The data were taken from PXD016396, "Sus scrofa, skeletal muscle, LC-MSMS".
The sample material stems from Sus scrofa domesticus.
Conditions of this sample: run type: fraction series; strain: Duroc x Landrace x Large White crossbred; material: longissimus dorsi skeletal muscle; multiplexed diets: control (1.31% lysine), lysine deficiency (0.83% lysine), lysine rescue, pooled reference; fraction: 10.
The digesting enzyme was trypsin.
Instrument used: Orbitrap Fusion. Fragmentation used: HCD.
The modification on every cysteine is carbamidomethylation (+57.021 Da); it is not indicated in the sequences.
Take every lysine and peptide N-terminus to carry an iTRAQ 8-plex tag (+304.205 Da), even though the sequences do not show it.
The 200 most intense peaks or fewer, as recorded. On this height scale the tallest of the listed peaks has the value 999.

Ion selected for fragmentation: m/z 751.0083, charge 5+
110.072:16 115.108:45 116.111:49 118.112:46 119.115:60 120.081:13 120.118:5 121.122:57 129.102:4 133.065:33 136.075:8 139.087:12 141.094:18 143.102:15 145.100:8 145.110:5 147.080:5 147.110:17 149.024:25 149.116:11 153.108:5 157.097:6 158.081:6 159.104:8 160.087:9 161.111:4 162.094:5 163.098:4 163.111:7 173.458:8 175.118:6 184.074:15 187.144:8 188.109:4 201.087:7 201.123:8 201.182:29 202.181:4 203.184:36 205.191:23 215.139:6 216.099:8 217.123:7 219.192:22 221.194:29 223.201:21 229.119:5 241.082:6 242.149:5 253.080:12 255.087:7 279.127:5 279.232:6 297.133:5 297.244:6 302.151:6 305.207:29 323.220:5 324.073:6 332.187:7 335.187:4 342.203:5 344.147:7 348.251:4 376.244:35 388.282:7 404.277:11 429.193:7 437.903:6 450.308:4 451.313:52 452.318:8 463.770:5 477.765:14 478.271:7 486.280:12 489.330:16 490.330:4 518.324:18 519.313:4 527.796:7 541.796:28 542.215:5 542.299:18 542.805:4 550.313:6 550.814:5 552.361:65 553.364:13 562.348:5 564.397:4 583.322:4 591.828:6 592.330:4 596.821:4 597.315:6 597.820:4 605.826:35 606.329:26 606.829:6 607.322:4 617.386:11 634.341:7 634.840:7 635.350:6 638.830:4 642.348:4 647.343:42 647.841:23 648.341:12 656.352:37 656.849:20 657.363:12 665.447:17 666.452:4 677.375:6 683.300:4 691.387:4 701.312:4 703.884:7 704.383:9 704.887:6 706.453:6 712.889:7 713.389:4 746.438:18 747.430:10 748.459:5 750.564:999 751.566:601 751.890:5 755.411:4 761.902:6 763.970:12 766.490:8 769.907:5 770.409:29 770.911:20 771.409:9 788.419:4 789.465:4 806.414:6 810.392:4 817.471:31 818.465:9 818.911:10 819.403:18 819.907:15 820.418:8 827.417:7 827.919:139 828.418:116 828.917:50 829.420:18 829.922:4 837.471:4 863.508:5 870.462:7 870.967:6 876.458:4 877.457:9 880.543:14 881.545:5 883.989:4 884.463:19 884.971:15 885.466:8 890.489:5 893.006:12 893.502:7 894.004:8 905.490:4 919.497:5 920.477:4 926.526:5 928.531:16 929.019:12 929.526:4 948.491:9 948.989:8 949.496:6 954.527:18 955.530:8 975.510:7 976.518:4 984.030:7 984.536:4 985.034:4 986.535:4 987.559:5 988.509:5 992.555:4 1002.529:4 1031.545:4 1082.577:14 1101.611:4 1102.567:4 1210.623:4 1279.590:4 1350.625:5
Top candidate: ALQEAHQQTLDDLQAEEDKVNTLTK - 99%
Modified residues: only the fixed ones; Calculated monoisotopic mass: 3750.0204 Da; Explained intensity: 39%; Bonds covered: 22 of 24; Neutral mass: 3750.005 Da; Order not fixed by the main ion series: K19-V20
Assigned peaks: 110.072 = imm. H | 115.108 = tag reporter | 116.111 = tag reporter | 118.112 = tag reporter | 119.115 = tag reporter | 120.118 = tag reporter | 121.122 = tag reporter | 187.144 = int TL-CO | 201.087 = int EA | 201.123 = int LD-CO | 215.139 = int TL | 216.099 = int NT | 229.119 = int LD | 242.149 = int LQ | 348.251 = a1 | 376.244 = b1 | 451.313 = y1 | 452.318 = y1 13C | 477.765 = b6++ | 489.330 = b2 | 490.330 = b2 13C | 541.796 = b7++ | 542.299 = b7++ 13C | 542.805 = b7++ 13C2 | 552.361 = y2 | 553.364 = y2 13C | 596.821 = b8-H2O++ | 597.315 = b8-NH3++ | 597.820 = b8-NH3++ 13C | 605.826 = b8++ | 606.329 = b8++ 13C | 606.829 = b8++ 13C2 | 617.386 = b3 | 647.343 = b9-H2O++ | 647.841 = b9-H2O++ 13C | 648.341 = b9-H2O++ 13C2 | 656.352 = b9++ | 656.849 = b9++ 13C | 665.447 = y3 | 666.452 = y3 13C | 677.375 = int EDK | 703.884 = b10-H2O++ | 704.383 = b10-NH3++ | 704.887 = b10-NH3++ 13C | 706.453 = y7++ | 712.889 = b10++ | 713.389 = b10++ 13C | 746.438 = b4 | 761.902 = b11-NH3++ | 763.970 = y8++ | 766.490 = y4 | 770.409 = b11++ | 770.911 = b11++ 13C | 771.409 = b11++ 13C2 | 806.414 = int EEDK | 817.471 = b5 | 818.911 = b12-H2O++ | 819.403 = b12-NH3++ | 819.907 = b12-NH3++ 13C | 827.919 = b12++ | 828.418 = b12++ 13C | 828.917 = b12++ 13C2 | 829.420 = b12++ 13C3 | 863.508 = y5-NH3 | 880.543 = y5 | 881.545 = y5 13C | 883.989 = y10-H2O++ | 884.463 = b13++ | 884.971 = b13++ 13C | 885.466 = b13++ 13C2 | 890.489 = y18+++ | 893.006 = y10++ | 893.502 = y10++ 13C | 894.004 = y10++ 13C2 | 926.526 = a6 | 928.531 = y11++ | 948.491 = b14++ | 948.989 = b14++ 13C | 949.496 = b14++ 13C2 | 954.527 = b6 | 955.530 = b6 13C | 975.510 = b15-NH3++ | 984.030 = y12-NH3++ | 984.536 = y12-NH3++ 13C | 985.034 = y12-NH3++ 13C2 | 992.555 = y12++ | 1002.529 = y21+++ | 1082.577 = b7 | 1210.623 = b8